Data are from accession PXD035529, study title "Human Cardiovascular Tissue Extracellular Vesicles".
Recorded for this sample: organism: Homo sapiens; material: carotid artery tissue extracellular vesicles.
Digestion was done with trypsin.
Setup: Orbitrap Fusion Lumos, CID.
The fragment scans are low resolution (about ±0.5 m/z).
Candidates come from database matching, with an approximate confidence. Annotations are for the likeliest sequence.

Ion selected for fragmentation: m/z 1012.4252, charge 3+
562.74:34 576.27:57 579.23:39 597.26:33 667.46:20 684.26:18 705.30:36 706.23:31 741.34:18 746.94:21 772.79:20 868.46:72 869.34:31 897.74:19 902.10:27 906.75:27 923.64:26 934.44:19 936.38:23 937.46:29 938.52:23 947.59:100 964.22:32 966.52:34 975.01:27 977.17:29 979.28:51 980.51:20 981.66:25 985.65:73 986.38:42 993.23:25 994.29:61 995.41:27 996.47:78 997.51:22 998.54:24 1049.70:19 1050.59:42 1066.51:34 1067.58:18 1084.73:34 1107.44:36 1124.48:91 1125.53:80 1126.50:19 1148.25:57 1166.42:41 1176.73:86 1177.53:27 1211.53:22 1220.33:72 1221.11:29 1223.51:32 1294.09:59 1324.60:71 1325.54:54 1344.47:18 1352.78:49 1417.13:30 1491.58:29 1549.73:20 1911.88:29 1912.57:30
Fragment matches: 576.27 (y5), 705.30 (y6), 868.46 (y7), 996.47 (y8), 1124.48 (y9), 562.74 (y9++), 1223.51 (y10), 1324.60 (y11), 772.79 (y13++), 985.65 (y16++), 1148.25 (y19++), 1176.73 (y20++), 1220.33 (y21++), 597.26 (b5), 684.26 (b6), 741.34 (b7), 937.46 (b9), 1066.51 (b10), 1344.47 (b12), 1491.58 (b13), 906.75 (b16++), 1911.88 (b17), 1084.73 (b19++), 1166.42 (b20++), 579.23 (b5-H2O), 947.59 (b17-H2O++), 869.34 (y7 iso1), 997.51 (y8 iso1), 1067.58 (b10 iso1), 1125.53 (y9 iso1), 1325.54 (y11 iso1)
Plausible peptides:
1. NSM[Oxidation]TFSGPVEDM[Dioxidation]FGYTVQQYENEEGK (prob. 85%)
Modifications: oxidation on M3 and dioxidation on M12; Molecular formula: C129H187N31O50S2; Monoisotopic mass: 3034.2484 Da; Error: +1.8 ppm; Backbone bonds with an ion: 14 of 25; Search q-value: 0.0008; Species: Homo sapiens